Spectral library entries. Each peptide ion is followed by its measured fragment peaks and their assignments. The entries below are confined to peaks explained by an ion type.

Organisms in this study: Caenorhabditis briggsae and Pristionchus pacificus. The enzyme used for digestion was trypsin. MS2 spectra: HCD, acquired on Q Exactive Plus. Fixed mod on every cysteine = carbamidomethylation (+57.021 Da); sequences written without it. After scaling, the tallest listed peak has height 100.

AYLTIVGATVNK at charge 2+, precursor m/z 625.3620
129.102/16% (y1-H2O);130.086/4% (y1-NH3);136.076/35% (imm Y);147.113/11% (y1);187.144/13% (int(LT-CO));
197.129/5% (int(LT-H2O));207.113/71% (a2);215.139/20% (int(LT));230.114/3% (int(GAT));235.108/100% (b2);
261.156/23% (y2);329.182/3% (int(VGAT));348.192/19% (b3);360.190/4% (int(YLT-H2O));378.201/3% (int(YLT));
431.229/35% (b4-H2O);449.240/17% (b4);461.274/11% (y4);499.303/6% (y10-H2O²⁺);532.308/7% (y5);
544.314/13% (b5-H2O);589.331/52% (y6);616.354/4% (precursor-H2O²⁺);643.379/4% (b6-H2O);688.400/68% (y7);
801.485/30% (y8);902.531/53% (y9);1015.615/23% (y10)
Probability correct: 0.99

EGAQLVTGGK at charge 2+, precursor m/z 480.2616
72.082/31% (imm V);74.061/5% (imm T);84.045/19% (imm E-H2O);84.082/34% (imm K-NH3);86.097/62% (imm L/I);
101.071/27% (imm Q);101.108/5% (imm K);102.055/23% (a1);129.066/5% (int(GA));129.103/28% (y1-H2O);
130.086/15% (y1-NH3);147.113/36% (y1);159.077/7% (a2);169.060/14% (b2-H2O);173.129/5% (int(VT-CO));
187.071/22% (b2);200.103/22% (int(AQ));201.123/6% (int(VT));204.135/9% (y2);240.098/20% (b3-H2O);
257.124/32% (int(GAQ));258.107/6% (b3);261.156/41% (y3);342.706/12% (y7-H2O²⁺);351.711/6% (y7²⁺);
362.203/100% (y4);368.157/70% (b4-H2O);378.716/8% (y8-NH3²⁺);461.273/76% (y5);574.356/61% (y6);
685.390/31% (y7-NH3);702.416/20% (y7);773.447/8% (y8);830.475/6% (y9)
Probability correct: 0.99

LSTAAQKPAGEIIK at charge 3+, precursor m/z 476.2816
101.072/8% (imm Q);129.103/54% (y1-H2O);130.087/18% (y1-NH3);143.082/6% (int(AA));145.097/12% (int(TA-CO));
147.113/37% (y1);155.082/5% (int(TA-H2O));173.093/16% (int(TA));173.129/54% (a2);200.103/14% (int(AQ));
201.124/38% (b2);242.113/7% (int(STA-H2O));244.129/6% (int(TAA));257.161/6% (int(QK));260.124/5% (int(STA));
260.197/12% (y2);271.140/6% (int(AAQ));284.160/12% (b3-H2O);331.161/7% (int(STAA));364.221/12% (y7²⁺);
372.190/8% (int(TAAQ));428.269/8% (y8²⁺);468.249/9% (int(PAGEI));483.787/7% (y9-NH3²⁺);492.296/6% (y9²⁺);
527.817/36% (y10²⁺);563.336/47% (y11²⁺);613.860/69% (y12²⁺);648.364/6% (y13-H2O²⁺);657.375/100% (y13²⁺);
727.436/75% (y7);855.536/18% (y8)
Probability correct: 0.99

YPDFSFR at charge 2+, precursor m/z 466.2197
70.066/73% (imm P);120.081/24% (imm F);136.076/100% (imm Y);158.093/2% (y1-NH3);175.119/6% (y1);
185.093/7% (int(PD-CO));213.087/17% (int(PD));233.129/13% (a2);235.109/2% (int(FS));261.123/7% (b2);
322.188/2% (y2);360.155/2% (int(PDF));375.682/4% (y6-H2O²⁺);376.150/2% (b3);384.688/98% (y6²⁺);
409.221/9% (y3);556.288/26% (y4);671.315/43% (y5);768.368/36% (y6)
Probability correct: 0.99